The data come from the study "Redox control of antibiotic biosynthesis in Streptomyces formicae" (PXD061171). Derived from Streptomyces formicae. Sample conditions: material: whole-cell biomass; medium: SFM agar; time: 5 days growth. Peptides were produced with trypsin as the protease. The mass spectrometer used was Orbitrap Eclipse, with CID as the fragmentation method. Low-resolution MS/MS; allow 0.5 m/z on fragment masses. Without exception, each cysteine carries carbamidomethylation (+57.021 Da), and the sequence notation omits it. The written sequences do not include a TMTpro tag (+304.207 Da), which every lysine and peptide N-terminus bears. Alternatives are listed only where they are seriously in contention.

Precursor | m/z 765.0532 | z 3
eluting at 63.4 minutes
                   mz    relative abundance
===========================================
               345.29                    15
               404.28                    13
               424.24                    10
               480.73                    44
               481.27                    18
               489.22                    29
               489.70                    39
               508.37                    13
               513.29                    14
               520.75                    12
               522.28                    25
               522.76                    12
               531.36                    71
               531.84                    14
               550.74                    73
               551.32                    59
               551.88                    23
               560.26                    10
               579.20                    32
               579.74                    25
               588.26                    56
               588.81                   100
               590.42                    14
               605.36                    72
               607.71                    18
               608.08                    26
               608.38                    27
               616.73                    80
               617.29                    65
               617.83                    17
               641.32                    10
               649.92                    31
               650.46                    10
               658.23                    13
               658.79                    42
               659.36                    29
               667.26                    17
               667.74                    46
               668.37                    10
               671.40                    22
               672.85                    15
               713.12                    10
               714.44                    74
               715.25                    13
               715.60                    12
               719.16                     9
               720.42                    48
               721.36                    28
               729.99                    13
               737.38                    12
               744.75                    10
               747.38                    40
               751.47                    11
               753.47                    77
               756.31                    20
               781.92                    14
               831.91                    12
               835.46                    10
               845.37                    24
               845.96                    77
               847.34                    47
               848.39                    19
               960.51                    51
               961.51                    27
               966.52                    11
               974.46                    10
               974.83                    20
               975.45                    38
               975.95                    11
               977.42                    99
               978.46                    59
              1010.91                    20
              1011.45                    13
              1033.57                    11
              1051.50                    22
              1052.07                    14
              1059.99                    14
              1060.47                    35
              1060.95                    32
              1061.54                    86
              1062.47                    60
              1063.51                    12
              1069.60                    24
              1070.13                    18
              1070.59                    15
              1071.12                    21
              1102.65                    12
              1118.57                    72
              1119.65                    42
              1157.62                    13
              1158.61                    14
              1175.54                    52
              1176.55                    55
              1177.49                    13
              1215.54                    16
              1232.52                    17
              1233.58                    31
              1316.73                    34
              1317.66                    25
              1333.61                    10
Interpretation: VADEQLTGPTPCPDYAVR (confident)
Modifications: only the fixed ones
Mass error: -0.1 ppm
Bond coverage: 10 of 17
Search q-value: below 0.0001
Organism: Streptomyces formicae
Measured neutral mass: 2292.138 Da
Stretches of unproven order: A2-Q5, P9-T10, P11-C12, P13-D14, A16-V17
Matched peaks: 345.29 y3 | 404.28 b1 | 489.22 y8²⁺ | 508.37 y4 | 588.26 y10²⁺ | 616.73 y11²⁺ | 649.92 b10-H2O²⁺ | 658.79 b10²⁺ | 667.74 y12²⁺ | 720.42 y6 | 721.36 y6 iso1 | 847.34 b5 | 848.39 b5 iso1 | 960.51 b6 | 961.51 b6 iso1 | 975.45 b15²⁺ | 977.42 y8 | 978.46 y8 iso1 | 1033.57 a7 | 1060.47 b17²⁺ | 1061.54 b7 | 1062.47 b7 iso1 | 1118.57 b8 | 1119.65 b8 iso1 | 1175.54 y10 | 1215.54 b9 or y11-NH3 | 1232.52 y11 | 1316.73 b10 | 1317.66 b10 iso1 | 1333.61 y12